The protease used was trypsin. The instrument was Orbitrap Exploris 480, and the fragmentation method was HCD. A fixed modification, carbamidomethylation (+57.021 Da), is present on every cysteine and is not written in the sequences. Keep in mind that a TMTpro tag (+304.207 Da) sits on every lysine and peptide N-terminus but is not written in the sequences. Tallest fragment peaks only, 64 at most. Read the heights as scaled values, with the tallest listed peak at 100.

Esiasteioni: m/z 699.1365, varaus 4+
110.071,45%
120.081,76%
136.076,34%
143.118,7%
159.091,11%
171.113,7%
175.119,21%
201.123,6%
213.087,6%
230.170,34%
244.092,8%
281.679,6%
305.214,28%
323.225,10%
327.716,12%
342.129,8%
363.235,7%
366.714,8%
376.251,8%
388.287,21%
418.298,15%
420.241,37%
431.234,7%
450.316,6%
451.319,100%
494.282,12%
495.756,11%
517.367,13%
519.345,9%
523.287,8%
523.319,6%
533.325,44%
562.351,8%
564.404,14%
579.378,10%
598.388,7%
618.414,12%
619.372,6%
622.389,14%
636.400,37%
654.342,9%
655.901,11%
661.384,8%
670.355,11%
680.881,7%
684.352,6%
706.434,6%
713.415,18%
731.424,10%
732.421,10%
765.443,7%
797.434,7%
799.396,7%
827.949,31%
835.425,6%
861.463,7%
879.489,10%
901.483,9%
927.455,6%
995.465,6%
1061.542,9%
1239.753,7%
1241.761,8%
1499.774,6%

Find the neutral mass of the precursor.
First m/z − 1.00728, then × 4: 2792.517 Da.

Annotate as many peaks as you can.
451.319 = y1 | 579.378 = y2 | 636.400 = y3 | 765.443 = y4 | 879.489 = y5 | 420.241 = b1 | 533.325 = b2 | 731.424 = b4 | 655.901 = b6^2 | 713.415 = b7^2 | 827.949 = b9^2 | 901.483 = b10^2 | 562.351 = y2-NH3 | 281.679 = y2-NH3^2 | 619.372 = y3-NH3 | 244.092 = internal NE | 120.081 = imm. F | 305.214 = intact tag

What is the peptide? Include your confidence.
DLPTFKDNDFLNEGQK (99%)

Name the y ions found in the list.
y1, y2, y3, y4 and y5.